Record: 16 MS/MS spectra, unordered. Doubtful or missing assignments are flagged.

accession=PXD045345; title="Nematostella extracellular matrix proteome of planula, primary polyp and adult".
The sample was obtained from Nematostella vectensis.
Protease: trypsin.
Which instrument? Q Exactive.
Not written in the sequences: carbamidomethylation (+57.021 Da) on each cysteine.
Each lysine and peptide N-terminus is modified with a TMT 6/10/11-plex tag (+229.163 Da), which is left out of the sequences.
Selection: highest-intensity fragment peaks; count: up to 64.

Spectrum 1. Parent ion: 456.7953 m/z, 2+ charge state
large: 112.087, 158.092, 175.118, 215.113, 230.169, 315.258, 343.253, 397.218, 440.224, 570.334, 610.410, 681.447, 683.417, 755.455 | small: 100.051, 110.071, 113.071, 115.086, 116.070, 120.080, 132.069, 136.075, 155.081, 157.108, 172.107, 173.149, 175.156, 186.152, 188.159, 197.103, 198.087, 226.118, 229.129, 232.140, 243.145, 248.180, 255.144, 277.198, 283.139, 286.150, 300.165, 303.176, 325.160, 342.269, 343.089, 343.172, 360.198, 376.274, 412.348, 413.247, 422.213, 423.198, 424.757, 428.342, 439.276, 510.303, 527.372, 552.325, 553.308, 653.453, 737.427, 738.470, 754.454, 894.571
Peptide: IIPGAGR
Certainty: fairly high
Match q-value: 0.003
Protein's organism: Nematostella vectensis
Order taken from the database: none
Ion assignments: 343.253 b1, 230.169 cleaved tag, 175.118 y1, 570.334 y6, 315.258 a1, 158.092 y1-NH3, 610.410 b4, 440.224 y5-NH3, 681.447 b5, 112.087 immonium R-NH3, 215.113 y2-NH3, 226.118 PGA internal, 653.453 a5, 428.342 a2, 283.139 PGAG internal, 155.081 PG internal, 738.470 b6, 553.308 y6-NH3, 286.150 y3-NH3, 360.198 y4, 232.140 y2, 157.108 y1-H2O, 343.172 y4-NH3, 303.176 y3, 229.129 y5++

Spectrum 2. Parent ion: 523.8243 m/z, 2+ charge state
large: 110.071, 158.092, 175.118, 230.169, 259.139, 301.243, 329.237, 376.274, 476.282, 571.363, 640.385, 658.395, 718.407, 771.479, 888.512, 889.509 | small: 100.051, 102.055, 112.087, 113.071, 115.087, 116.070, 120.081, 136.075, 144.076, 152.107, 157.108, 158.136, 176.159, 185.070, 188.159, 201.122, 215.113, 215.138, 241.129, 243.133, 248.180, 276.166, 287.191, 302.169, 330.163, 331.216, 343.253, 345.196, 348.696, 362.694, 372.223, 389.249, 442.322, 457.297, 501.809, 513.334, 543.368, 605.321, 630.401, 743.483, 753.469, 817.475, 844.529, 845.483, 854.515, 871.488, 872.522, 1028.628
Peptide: VIESLTR
Certainty: fairly high
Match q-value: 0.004
Protein's organism: Nematostella vectensis
Order taken from the database: none
Ion assignments: 175.118 y1, 230.169 cleaved tag, 658.395 b4, 571.363 b3, 329.237 b1, 476.282 y4, 718.407 y6, 259.139 y2-NH3, 158.092 y1-NH3, 771.479 b5, 301.243 a1, 640.385 b4-H2O, 442.322 b2, 112.087 immonium R-NH3, 872.522 b6, 743.483 a5, 605.321 y5, 753.469 b5-H2O, 276.166 y2, 630.401 a4, 102.055 immonium E, 330.163 IES internal, 543.368 a3, 372.223 y3-NH3, 201.122 SL internal, 389.249 y3, 215.138 LT internal, 243.133 IE internal, 157.108 y1-H2O, 854.515 b6-H2O, 302.169 SLT internal, 844.529 a6

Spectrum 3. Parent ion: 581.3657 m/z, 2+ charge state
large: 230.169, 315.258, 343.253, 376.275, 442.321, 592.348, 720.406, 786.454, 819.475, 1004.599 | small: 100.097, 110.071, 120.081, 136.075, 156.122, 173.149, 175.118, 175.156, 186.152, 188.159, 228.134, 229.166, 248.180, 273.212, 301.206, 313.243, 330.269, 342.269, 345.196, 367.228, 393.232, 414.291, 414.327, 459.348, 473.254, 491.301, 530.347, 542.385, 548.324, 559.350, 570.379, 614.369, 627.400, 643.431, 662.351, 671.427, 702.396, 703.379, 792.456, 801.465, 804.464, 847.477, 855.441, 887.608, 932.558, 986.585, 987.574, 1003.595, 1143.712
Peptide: none found

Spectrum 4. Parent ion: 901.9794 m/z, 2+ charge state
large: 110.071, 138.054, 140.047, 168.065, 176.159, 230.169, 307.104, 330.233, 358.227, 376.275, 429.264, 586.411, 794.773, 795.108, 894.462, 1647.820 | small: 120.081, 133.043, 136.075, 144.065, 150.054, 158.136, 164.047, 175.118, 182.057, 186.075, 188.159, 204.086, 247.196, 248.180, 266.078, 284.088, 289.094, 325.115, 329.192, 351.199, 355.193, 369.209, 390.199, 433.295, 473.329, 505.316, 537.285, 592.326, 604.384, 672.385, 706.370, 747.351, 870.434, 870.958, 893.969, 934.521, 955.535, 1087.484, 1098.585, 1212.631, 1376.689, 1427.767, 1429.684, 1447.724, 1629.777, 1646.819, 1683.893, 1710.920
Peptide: QAYNYGCLVEK
Certainty: high
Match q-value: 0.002
Protein's organism: Nematostella vectensis
Order taken from the database: G6-L8
Ion assignments: 230.169 cleaved tag, 376.275 y1, 358.227 b1, 429.264 b2, 330.233 a1, 505.316 y2, 706.370 b4, 136.075 immonium Y, 592.326 b3, 604.384 y3, 934.521 y6, 133.043 immonium C(cam)

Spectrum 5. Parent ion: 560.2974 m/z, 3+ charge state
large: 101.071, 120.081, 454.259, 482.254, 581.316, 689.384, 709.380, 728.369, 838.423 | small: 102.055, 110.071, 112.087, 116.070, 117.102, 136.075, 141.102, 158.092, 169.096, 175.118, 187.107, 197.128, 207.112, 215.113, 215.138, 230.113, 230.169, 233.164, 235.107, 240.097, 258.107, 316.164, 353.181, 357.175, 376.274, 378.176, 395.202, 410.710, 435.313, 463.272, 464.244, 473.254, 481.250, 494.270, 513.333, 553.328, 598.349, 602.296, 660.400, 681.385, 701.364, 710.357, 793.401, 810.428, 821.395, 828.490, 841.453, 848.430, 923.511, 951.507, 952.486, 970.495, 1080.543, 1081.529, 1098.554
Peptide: DHVQEIFSVYGR
Certainty: fairly high
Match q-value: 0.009
Protein's organism: Nematostella vectensis
Order taken from the database: D1-H2, F7-S8, Y10-G11
Ion assignments: 482.254 b2, 709.380 b4, 838.423 b5, 120.081 immonium F, 728.369 y6, 581.316 b3, 454.259 a2, 101.071 immonium Q, 175.118 y1, 841.453 y7, 110.071 immonium H, 970.495 y8, 553.328 a3, 378.176 y3-NH3, 395.202 y3, 681.385 a4, 810.428 a5, 494.270 y4, 258.107 QE internal, 136.075 immonium Y, 230.169 cleaved tag, 821.395 b5-NH3, 158.092 y1-NH3, 215.113 y2-NH3, 240.097 QE-H2O internal, 102.055 immonium E, 1098.554 y9, 951.507 b6, 230.113 QE-CO internal, 235.107 FS internal, 1081.529 y9-NH3, 112.087 immonium R-NH3, 169.096 SV-H2O internal, 1080.543 y9-H2O, 952.486 y8-H2O, 710.357 y6-H2O, 410.710 b5-H2O++, 357.175 VQE internal, 187.107 SV internal, 207.112 FS-CO internal, 464.244 b2-H2O, 923.511 a6

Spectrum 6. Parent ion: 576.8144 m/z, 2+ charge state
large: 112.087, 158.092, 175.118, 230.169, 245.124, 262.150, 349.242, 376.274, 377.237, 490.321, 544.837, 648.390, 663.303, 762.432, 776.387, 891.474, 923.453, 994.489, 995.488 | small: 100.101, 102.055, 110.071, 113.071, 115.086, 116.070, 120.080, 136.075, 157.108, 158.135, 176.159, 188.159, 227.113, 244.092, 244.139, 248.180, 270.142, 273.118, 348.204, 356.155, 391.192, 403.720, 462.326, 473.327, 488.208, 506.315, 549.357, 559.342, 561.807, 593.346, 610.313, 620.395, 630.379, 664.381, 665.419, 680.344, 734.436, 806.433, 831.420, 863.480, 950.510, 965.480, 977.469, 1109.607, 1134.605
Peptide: FLSANESR
Certainty: fairly high
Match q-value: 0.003
Protein's organism: Nematostella vectensis
Order taken from the database: S3-A4
Ion assignments: 262.150 y2, 230.169 cleaved tag, 175.118 y1, 377.237 b1, 762.432 b5, 891.474 b6, 776.387 y7, 158.092 y1-NH3, 648.390 b4, 490.321 b2, 245.124 y2-NH3, 663.303 y6, 112.087 immonium R-NH3, 349.242 a1, 863.480 a6, 102.055 immonium E, 559.342 b3-H2O, 734.436 a5, 488.208 y4-NH3, 462.326 a2, 620.395 a4, 630.379 b4-H2O, 244.092 NE internal, 120.080 immonium F, 244.139 y2-H2O, 157.108 y1-H2O, 273.118 SAN internal, 391.192 y3, 549.357 a3

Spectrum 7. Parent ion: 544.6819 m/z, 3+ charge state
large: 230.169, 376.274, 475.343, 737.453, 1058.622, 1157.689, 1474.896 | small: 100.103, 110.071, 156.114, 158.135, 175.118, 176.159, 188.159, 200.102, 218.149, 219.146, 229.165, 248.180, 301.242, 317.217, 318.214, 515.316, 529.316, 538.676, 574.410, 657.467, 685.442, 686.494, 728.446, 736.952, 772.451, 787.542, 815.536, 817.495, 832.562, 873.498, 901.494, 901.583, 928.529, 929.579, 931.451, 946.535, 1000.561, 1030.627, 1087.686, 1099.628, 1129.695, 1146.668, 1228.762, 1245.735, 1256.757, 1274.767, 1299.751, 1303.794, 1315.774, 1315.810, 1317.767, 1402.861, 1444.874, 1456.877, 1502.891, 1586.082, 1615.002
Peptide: VKENEVVK
Certainty: high
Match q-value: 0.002
Order taken from the database: none
Ion assignments: 230.169 cleaved tag, 1058.622 b5, 376.274 y1, 1157.689 b6, 475.343 y2, 1030.627 a5, 1256.757 b7, 1303.794 y7, 574.410 y3, 815.536 b3, 929.579 b4, 1129.695 a6, 301.242 a1, 538.676 precursor-H2O+++, 817.495 y5, 787.542 a3, 686.494 b2, 946.535 y6, 901.583 a4, 928.529 y6-H2O, 685.442 y4-H2O, 1228.762 a7

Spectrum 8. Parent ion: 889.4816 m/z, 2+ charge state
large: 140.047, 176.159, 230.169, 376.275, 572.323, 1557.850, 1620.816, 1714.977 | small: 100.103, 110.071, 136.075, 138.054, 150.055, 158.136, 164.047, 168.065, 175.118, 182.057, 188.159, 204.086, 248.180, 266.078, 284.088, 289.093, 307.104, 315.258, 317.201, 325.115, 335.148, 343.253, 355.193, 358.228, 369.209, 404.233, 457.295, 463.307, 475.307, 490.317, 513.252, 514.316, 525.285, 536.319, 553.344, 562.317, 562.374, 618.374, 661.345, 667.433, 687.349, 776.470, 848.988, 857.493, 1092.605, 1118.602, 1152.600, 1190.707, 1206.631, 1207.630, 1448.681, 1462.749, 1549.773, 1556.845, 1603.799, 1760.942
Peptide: SSWATAQTYPPLAR
Certainty: low
Ion assignments: 230.169 cleaved tag, 175.118 y1, 136.075 immonium Y, 553.344 y5, 404.233 b2, 536.319 y5-NH3, 317.201 b1, 661.345 b4, 562.317 a3

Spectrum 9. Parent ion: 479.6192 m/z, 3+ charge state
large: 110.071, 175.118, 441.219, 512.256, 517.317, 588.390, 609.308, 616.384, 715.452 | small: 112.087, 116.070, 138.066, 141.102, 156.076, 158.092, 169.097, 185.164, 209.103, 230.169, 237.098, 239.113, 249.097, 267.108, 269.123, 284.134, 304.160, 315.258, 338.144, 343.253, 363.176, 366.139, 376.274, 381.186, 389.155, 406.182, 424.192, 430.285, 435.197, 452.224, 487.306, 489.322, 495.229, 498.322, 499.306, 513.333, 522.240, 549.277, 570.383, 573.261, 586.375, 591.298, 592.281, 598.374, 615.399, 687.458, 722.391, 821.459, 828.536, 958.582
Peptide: ISSVVLPAHER
Certainty: high
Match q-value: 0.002
Protein's organism: Nematostella vectensis
Order taken from the database: none
Ion assignments: 609.308 y5, 616.384 b4, 715.452 b5, 517.317 b3, 175.118 y1, 441.219 y3, 512.256 y4, 110.071 immonium H, 588.390 a4, 598.374 b4-H2O, 722.391 y6, 499.306 b3-H2O, 343.253 b1, 592.281 y5-NH3, 230.169 cleaved tag, 430.285 b2, 141.102 PA-CO internal, 424.192 y3-NH3, 304.160 y2, 267.108 HE internal, 209.103 AH internal, 687.458 a5, 489.322 a3, 435.197 PAHE internal, 169.097 PA internal, 315.258 a1, 821.459 y7, 828.536 b6, 591.298 y5-H2O, 495.229 y4-NH3, 158.092 y1-NH3, 112.087 immonium R-NH3, 249.097 HE-H2O internal, 338.144 AHE internal, 239.113 HE-CO internal

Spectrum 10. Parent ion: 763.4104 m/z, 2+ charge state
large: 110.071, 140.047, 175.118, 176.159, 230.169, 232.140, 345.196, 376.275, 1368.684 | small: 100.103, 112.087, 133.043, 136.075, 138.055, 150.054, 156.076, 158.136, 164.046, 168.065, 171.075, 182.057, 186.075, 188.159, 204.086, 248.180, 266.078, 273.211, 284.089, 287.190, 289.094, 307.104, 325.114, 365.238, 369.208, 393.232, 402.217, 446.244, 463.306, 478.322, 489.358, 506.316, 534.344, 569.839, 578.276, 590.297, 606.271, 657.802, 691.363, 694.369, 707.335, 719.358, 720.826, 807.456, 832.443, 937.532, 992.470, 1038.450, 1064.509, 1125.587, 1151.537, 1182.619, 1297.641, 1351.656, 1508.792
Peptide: DTCLLCASK
Certainty: high
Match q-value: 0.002
Order taken from the database: none
Ion assignments: 230.169 cleaved tag, 376.275 y1, 345.196 b1, 694.369 y4, 606.271 b3, 463.306 y2, 719.358 b4, 807.456 y5, 133.043 immonium C(cam), 534.344 y3, 832.443 b5, 446.244 b2, 691.363 a4, 992.470 b6, 578.276 a3

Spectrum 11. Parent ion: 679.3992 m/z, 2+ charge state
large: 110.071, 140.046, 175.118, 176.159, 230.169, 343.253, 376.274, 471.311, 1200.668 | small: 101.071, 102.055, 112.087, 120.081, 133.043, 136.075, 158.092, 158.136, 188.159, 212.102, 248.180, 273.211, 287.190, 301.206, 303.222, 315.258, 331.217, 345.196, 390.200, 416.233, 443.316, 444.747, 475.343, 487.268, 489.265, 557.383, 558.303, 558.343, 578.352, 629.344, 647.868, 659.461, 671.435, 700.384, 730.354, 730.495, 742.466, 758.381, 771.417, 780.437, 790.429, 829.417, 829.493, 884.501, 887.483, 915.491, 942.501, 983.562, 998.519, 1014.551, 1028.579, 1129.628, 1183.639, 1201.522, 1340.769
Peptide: LQPPDAMK
Certainty: low
Ion assignments: 230.169 cleaved tag, 376.274 y1, 471.311 b2, 343.253 b1, 887.483 y6, 578.352 y3, 315.258 a1, 790.429 y5, 443.316 a2, 101.071 immonium Q, 780.437 b5, 998.519 y7-NH3

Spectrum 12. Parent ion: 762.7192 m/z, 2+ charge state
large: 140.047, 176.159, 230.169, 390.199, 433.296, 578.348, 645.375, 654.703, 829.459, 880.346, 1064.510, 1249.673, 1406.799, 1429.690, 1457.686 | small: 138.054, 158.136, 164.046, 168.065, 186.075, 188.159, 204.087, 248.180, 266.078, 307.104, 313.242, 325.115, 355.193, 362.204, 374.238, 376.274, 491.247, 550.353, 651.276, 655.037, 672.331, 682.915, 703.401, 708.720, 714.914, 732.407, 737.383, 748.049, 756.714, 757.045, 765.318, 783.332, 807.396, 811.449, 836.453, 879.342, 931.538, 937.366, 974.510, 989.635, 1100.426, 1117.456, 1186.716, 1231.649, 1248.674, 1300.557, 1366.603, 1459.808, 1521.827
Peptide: no reliable match

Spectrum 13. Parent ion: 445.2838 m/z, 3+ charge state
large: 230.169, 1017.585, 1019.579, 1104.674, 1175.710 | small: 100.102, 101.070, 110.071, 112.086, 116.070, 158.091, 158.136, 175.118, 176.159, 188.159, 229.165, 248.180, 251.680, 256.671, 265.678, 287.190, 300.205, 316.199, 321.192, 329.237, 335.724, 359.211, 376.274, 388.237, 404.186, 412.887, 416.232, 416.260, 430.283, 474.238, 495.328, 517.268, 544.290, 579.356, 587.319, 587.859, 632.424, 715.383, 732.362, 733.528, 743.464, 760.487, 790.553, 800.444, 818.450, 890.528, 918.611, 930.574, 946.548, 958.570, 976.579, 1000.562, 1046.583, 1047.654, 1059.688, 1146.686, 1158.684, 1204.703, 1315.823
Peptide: unidentified

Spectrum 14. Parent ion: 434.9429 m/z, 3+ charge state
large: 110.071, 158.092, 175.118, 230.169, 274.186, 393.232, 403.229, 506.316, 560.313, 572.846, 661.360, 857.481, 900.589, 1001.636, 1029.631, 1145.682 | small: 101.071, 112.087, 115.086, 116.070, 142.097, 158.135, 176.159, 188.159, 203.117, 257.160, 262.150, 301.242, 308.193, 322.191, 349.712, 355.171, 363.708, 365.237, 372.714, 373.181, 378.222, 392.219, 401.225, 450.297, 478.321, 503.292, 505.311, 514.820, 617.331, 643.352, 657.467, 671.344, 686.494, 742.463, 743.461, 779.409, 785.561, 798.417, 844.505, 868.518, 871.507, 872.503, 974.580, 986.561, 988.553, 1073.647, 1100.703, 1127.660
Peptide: VKVDEVR
Certainty: fairly high
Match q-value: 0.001
Protein's organism: Nematostella vectensis
Order taken from the database: none
Ion assignments: 900.589 b4, 274.186 y2, 1029.631 b5, 506.316 b5-H2O++, 175.118 y1, 230.169 cleaved tag, 403.229 y3, 158.092 y1-NH3, 1001.636 a5, 112.087 immonium R-NH3, 974.580 y6, 686.494 b2, 257.160 y2-NH3, 785.561 b3, 301.242 a1

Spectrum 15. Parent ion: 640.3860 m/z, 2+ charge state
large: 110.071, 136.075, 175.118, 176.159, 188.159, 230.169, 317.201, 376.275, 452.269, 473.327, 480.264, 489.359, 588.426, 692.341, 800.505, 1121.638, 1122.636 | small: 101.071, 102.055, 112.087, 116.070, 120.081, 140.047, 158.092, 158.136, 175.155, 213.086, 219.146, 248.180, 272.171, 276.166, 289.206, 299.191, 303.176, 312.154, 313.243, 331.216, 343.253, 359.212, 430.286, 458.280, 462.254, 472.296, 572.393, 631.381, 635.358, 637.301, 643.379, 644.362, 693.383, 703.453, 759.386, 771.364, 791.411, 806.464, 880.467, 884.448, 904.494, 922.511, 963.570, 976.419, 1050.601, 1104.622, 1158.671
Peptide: SYPDVLK
Certainty: fairly high
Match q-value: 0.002
Order taken from the database: none
Ion assignments: 230.169 cleaved tag, 376.275 y1, 800.505 y5, 317.201 b1, 588.426 y3, 692.341 b4, 480.264 b2, 452.269 a2, 489.359 y2, 136.075 immonium Y, 791.411 b5, 963.570 y6, 289.206 a1, 904.494 b6, 631.381 precursor-H2O++, 703.453 y4, 462.254 b2-H2O, 213.086 PD internal, 312.154 PDV internal

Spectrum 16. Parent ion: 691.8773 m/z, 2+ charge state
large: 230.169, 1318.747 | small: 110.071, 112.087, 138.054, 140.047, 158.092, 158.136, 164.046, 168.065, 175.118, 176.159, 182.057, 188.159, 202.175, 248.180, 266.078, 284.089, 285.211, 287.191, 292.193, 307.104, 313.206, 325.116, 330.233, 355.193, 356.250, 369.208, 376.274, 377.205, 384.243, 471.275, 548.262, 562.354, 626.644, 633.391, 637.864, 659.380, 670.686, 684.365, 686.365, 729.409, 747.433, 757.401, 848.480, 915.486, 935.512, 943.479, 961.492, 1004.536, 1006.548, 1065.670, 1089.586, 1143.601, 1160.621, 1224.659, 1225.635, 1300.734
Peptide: no peptide assigned